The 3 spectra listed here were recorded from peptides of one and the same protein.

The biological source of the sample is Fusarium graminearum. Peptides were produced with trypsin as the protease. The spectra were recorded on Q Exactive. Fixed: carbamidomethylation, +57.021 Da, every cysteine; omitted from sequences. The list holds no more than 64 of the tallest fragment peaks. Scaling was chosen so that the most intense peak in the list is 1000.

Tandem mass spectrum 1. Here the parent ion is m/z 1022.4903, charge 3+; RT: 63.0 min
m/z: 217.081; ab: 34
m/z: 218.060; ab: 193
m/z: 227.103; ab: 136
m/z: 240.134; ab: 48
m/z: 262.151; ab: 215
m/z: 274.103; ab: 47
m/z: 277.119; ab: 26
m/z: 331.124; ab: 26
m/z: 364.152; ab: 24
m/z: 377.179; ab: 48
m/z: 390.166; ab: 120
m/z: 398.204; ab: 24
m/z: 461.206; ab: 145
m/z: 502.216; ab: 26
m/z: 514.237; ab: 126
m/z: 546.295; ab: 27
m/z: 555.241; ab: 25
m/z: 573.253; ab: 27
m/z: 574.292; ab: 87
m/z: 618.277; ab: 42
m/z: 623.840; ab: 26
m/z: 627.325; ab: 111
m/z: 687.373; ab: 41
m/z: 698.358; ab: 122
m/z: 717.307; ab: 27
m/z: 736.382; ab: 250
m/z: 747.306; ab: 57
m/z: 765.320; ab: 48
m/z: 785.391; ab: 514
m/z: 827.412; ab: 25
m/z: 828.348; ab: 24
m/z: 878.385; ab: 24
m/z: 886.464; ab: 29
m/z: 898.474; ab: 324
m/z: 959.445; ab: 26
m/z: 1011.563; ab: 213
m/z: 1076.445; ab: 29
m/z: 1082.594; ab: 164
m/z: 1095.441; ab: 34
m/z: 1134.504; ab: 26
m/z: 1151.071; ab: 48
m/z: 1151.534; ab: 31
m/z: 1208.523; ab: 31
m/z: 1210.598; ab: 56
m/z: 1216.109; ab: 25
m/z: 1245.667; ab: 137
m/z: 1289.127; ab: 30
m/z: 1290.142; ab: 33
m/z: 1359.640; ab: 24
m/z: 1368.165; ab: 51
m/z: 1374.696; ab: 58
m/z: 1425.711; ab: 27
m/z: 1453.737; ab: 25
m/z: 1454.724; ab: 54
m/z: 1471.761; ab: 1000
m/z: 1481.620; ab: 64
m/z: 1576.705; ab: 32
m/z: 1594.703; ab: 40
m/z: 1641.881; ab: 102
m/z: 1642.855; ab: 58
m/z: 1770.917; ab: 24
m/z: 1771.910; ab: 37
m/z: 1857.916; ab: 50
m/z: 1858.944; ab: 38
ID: GCIGTFESQDLSEGIPEYALISALHDSR
Confidence: 0.99
Annotated peaks:
1471.761 y(13)
785.391 y(7)
898.474 y(8)
736.382 y(13)²⁺
262.151 y(2)
1011.563 y(9)
218.060 b(2)
1082.594 y(10)
461.206 internal PEYA
1245.667 y(11)
227.103 internal PE
514.237 y(4)
698.358 y(6)
390.166 internal PEY
627.325 y(5)
1641.881 y(15)
1481.620 b(14)
1374.696 y(12)
747.306 b(7)-H2O
1454.724 y(13)-NH3
1368.165 y(25)²⁺
1857.916 y(17)
1151.071 y(21)²⁺
765.320 b(7)
377.179 y(3)
274.103 internal SEG
618.277 b(6)-H2O
687.373 internal PEYALI
1594.703 b(15)
1771.910 y(16) isotope
217.081 internal ES
1095.441 b(10)
1576.705 b(15)-H2O
1208.523 b(11)
1289.127 y(23)²⁺
331.124 internal SQD
277.119 internal FE
1453.737 y(13)-H2O
364.152 internal FES
1359.640 y(25)-NH3²⁺
1770.917 y(16)

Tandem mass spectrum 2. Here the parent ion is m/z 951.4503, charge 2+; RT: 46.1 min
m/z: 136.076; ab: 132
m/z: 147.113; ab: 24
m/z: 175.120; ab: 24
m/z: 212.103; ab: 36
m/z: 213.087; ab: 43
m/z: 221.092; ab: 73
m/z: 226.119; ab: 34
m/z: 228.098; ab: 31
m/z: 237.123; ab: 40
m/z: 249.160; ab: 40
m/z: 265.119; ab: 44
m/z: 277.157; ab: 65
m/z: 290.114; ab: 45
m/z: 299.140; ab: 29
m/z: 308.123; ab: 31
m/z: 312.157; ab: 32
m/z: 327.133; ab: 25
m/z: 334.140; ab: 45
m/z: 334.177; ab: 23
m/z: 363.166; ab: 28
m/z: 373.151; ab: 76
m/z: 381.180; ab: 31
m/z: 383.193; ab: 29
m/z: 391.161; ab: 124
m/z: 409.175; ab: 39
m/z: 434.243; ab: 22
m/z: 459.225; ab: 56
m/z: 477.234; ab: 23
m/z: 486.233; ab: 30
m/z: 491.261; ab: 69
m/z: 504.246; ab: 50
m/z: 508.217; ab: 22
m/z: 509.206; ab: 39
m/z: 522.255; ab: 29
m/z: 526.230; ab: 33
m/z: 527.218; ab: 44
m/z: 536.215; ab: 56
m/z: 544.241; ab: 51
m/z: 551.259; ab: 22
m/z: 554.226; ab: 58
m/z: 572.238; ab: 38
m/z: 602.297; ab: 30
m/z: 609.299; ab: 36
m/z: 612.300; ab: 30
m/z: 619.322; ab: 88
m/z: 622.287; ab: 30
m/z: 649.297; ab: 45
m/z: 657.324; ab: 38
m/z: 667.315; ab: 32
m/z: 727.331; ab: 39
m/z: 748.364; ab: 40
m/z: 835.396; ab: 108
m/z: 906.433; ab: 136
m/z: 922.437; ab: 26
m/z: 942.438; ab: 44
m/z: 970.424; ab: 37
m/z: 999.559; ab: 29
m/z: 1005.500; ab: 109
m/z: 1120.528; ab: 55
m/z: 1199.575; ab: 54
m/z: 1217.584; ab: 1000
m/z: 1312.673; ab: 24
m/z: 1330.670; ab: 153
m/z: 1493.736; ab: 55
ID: YGSTYLPDVASEQGWTK
Confidence: 0.99
Annotated peaks:
1217.584 y(11)
1330.670 y(12)
906.433 y(8)
136.076 immonium Y
391.161 b(4)-H2O
1005.500 y(9)
835.396 y(7)
619.322 y(5)
221.092 b(2)
491.261 y(4)
277.157 internal YL
554.226 b(5)-H2O
1120.528 y(10)
1493.736 y(13)
1199.575 y(11)-H2O
544.241 a(5)
290.114 b(3)-H2O
265.119 internal TY
942.438 p-H2O²⁺
213.087 internal PD
237.123 internal TY-CO
748.364 y(6)
249.160 internal YL-CO
409.175 b(4)
572.238 b(5)
657.324 y(12)-NH3²⁺
609.299 y(11)²⁺
667.315 b(6)-H2O
312.157 internal PDV
381.180 a(4)
308.123 b(3)
602.297 y(5)-NH3
383.193 internal PDVA
1312.673 y(12)-H2O
147.113 y(1)
434.243 y(3)

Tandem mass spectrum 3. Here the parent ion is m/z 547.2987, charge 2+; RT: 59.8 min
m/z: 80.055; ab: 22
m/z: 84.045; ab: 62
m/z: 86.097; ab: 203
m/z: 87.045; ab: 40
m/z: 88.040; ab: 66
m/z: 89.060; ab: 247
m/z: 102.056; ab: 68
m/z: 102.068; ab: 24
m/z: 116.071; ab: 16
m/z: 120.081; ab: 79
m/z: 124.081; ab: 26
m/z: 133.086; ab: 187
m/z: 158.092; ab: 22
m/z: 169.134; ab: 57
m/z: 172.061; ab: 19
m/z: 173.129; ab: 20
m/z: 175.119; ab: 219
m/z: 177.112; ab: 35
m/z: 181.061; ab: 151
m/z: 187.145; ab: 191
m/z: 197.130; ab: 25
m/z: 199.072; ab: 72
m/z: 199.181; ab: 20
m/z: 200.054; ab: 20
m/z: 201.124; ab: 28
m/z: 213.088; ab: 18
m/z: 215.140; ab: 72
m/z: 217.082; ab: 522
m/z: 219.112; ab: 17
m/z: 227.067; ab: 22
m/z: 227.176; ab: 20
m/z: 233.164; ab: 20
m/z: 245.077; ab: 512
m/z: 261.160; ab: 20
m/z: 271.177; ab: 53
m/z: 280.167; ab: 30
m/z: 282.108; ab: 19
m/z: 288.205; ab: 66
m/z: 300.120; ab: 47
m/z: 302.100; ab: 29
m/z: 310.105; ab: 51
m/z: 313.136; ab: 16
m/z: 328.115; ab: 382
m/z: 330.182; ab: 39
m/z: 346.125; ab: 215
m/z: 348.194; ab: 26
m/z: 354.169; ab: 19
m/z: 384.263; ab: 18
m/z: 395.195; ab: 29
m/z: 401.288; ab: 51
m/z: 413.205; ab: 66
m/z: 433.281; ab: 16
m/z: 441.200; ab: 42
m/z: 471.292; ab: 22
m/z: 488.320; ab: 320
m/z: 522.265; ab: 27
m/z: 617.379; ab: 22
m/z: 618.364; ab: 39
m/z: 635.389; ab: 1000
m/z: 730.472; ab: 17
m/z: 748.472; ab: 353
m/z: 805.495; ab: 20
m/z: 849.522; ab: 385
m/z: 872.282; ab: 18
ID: DETLFSLIR
Confidence: 0.99
Annotated peaks:
635.389 y(5)
217.082 a(2)
245.077 b(2)
849.522 y(7)
328.115 b(3)-H2O
748.472 y(6)
488.320 y(4)
175.119 y(1)
346.125 b(3)
86.097 immonium L/I
187.145 internal TL-CO
120.081 immonium F
215.140 internal TL
102.056 immonium E
288.205 y(2)
88.040 a(1)
84.045 immonium E-H2O
271.177 y(2)-NH3
401.288 y(3)
441.200 b(4)-H2O
330.182 internal LFS-H2O
618.364 y(5)-NH3
201.124 internal SL
348.194 internal LFS
197.130 internal TL-H2O
158.092 y(1)-NH3
227.067 b(2)-H2O
617.379 y(5)-H2O
471.292 y(4)-NH3
173.129 internal SL-CO
199.181 internal LI-CO
227.176 internal LI
233.164 internal LF-CO
261.160 internal LF
384.263 y(3)-NH3

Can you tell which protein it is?
AMMECR1 domain-containing protein (FUG_LOCUS244959, A0A2H3FH93, Gibberella zeae).

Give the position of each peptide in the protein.
GCIGTFESQDLSEGIPEYALISALHDSR (108-135), YGSTYLPDVASEQGWTK (184-200), DETLFSLIR (201-209).

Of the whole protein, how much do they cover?
The covered part amounts to 54 of 251 residues (22%).